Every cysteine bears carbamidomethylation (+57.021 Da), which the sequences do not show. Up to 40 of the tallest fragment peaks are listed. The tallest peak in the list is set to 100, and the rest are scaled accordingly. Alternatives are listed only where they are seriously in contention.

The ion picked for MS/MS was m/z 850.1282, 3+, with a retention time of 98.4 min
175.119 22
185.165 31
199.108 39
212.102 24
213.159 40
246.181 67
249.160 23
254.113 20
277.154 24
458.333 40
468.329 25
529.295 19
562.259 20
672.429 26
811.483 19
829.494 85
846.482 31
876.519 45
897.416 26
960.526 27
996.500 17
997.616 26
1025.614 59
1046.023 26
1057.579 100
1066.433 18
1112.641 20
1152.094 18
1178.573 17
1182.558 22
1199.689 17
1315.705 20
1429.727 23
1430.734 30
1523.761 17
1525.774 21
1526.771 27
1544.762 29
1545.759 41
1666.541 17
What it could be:
1) LVVRPYTPVSSDDDKGFVDLVVK, very strong
Elemental formula: C116H186N28O36 | Monoisotopic mass: 2547.3585 Da | Precursor mass error: +1.7 ppm | Share of listed intensity explained: 56% | Cleavages seen: 12 of 22 | Species: Dicentrarchus labrax | Precursor neutral mass: 2547.363 Da | Stretches of unproven order: L1-V2, V3-R4, P5-T7, P8-V9, G16-F17, V18-D19, L20-V21, V22-K23
Peak annotations: 246.181 [y2], 458.333 [y4], 672.429 [y6], 876.519 [y8], 1523.761 [y14], 213.159 [b2], 468.329 [b4], 829.494 [b7], 1025.614 [b9], 1112.641 [b10], 1199.689 [b11], 1429.727 [b13], 1544.762 [b14], 1046.023 [b19 2+], 1152.094 [b21 2+], 811.483 [b7-H2O], 185.165 [a2], 997.616 [a9], 1430.734 [b13 13C], 1545.759 [b14 13C]
Probably co-isolated: TPSSPVSCHATGFYPNSATLIWR (3+, m/z 850.41): 175.119 [y1], 199.108 [b2], 846.482 [y7], 960.526 [y8], 1057.579 [y9], 1525.774 [y13]

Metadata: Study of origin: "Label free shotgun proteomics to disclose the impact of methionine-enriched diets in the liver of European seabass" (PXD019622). The biological source of the sample is Dicentrarchus labrax. Sample details: material: liver; time: 85 days of feeding. Protein cleavage by trypsin. Run on Q Exactive.